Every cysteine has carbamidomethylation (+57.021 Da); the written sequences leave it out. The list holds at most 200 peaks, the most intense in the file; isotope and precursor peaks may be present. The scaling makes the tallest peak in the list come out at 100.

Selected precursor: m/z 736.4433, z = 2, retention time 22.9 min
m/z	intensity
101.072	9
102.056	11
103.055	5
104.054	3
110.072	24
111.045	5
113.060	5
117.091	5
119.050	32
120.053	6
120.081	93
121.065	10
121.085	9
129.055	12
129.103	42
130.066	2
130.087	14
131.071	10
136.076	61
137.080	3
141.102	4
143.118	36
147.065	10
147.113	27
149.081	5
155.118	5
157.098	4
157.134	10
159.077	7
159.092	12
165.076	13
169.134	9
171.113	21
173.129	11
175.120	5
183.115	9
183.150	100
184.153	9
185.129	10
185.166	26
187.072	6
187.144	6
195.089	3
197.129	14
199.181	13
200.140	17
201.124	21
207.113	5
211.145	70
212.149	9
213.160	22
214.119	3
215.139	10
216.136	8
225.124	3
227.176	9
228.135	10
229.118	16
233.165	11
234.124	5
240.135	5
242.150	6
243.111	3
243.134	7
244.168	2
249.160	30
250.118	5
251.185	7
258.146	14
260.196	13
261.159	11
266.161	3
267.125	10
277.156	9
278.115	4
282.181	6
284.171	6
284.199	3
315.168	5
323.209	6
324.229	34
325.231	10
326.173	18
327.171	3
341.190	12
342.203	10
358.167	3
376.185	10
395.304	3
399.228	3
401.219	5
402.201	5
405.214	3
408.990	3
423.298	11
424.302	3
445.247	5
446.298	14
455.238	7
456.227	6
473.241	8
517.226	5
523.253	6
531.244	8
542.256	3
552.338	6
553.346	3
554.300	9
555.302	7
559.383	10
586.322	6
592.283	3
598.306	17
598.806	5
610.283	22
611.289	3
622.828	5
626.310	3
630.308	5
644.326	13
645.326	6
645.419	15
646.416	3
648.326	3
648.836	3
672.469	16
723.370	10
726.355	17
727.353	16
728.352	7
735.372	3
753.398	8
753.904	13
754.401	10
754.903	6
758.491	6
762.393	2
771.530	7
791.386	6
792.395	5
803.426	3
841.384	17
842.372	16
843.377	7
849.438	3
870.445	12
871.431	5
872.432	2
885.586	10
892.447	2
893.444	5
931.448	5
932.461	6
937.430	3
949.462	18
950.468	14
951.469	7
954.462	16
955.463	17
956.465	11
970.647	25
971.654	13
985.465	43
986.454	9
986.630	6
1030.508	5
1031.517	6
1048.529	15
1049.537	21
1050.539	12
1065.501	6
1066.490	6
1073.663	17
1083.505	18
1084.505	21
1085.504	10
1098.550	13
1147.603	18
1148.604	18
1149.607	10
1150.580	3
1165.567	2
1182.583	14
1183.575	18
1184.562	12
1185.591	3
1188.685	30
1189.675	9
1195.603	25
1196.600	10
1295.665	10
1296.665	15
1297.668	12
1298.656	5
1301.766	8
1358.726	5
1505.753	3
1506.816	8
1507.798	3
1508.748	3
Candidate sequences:
1) GIIDSTNVIISVIK (90%)
PTMs: none
Chemical formula: C66H118N16O21
Error: +4.3 ppm
Share of listed intensity explained: 12%
Protein match: 60 kDa chaperonin (PF3D7_1232100, Q8I0V3)
Species: Plasmodium falciparum
Residues whose order the peaks leave open: G1-I2, S11-V12
Marked peaks:
ion	m/z
y1-H2O	129.103
y1-NH3	130.087
a2	143.118
y1	147.113
b2	171.113
y2	260.196
b3	284.199
b4	399.228
y4	446.298
y5	559.383
y6	672.469
y7	771.530
y8	885.586
y9	986.630
y10	1073.663
y11	1188.685
y12	1301.766

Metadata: The biological source of the sample is Plasmodium falciparum 3D7. The study characterizes histone post-translational modifications in Plasmodium falciparum gametocytes across development. Histones were extracted from early (day 4, stage II), middle (day 8, stage III-IV) and late (day 12, stage V) gametocytes and analysed by mass spectrometry. Sample conditions: strain: 3D7; material: gametocytes; extract: acid-extracted histones, in-gel digest. The peptides come from proteins digested with trypsin. Data acquired on Q Exactive Plus.